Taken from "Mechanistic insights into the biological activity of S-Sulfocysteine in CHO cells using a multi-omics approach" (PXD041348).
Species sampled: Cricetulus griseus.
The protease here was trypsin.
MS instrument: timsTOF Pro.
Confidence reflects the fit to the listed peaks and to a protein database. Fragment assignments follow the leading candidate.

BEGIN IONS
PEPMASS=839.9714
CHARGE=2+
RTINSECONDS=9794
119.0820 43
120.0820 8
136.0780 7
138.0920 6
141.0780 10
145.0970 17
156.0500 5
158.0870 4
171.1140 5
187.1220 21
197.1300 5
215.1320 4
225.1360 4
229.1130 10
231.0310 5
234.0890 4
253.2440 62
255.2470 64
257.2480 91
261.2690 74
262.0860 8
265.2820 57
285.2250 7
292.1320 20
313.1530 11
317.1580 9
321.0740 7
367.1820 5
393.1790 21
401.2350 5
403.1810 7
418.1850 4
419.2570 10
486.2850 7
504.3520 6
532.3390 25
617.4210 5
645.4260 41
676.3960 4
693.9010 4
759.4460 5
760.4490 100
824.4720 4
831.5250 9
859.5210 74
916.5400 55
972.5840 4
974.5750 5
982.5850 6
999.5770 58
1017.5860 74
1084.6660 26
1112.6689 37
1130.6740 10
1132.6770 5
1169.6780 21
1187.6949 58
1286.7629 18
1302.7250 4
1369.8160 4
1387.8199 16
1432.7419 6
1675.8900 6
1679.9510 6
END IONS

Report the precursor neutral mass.
It is 1677.928 Da, since (m/z − 1.00728) × 2 gives that value.

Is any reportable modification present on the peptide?
Yes, it bears a TMTpro tag on the N-terminus and carbamidomethylation on C12.

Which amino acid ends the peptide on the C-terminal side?
Leucine or isoleucine, L/I.

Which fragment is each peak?
171.1140 is LG internal; 234.0890 is TC[+57.0215]-CO internal; 262.0860 is TC[+57.0215] internal; 292.1320 is y2; 393.1790 is y3; 419.2570 is b1; 504.3520 is a2; 532.3390 is b2; 645.4260 is b3; 760.4490 is b4; 831.5250 is a5; 859.5210 is b5; 916.5400 is b6; 999.5770 is b7-H2O; 1017.5860 is b7; 1112.6689 is b8-H2O; 1130.6740 is b8; 1169.6780 is b9-H2O; 1187.6949 is b9; 1286.7629 is b10; 1387.8199 is b11

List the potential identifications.
[+304.2071]-NIIDVGTLGVTC[+57.0215]I
Match confidence: 99%

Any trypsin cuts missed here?
No missed cleavages.

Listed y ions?
y2 and y3.